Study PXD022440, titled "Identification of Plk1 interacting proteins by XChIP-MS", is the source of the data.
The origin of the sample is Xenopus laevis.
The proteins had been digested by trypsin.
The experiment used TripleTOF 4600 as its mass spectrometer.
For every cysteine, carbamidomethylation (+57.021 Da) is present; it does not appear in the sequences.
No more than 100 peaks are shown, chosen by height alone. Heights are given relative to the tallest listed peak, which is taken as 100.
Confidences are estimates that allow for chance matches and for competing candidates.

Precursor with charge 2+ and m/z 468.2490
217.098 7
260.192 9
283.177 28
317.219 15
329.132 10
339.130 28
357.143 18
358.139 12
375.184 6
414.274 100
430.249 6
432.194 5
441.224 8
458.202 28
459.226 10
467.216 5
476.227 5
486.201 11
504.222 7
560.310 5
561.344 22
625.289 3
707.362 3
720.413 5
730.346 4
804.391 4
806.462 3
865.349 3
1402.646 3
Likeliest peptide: ESGTFPGKI
Match confidence: confident
Mods: none
Theoretical neutral mass: 934.4760 Da
Precursor error: +8.0 ppm
Matched intensity: 54%
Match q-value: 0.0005
Protein's organism: Xenopus laevis
Observed mass: 934.483 Da
Labelled peaks: 260.192 -> y_2+, 317.219 -> y_3+, 414.274 -> y_4+, 561.344 -> y_5+, 804.391 -> b_8+, 357.143 -> b_4-H2O+, 283.177 -> int. PGK, 430.249 -> int. FPGK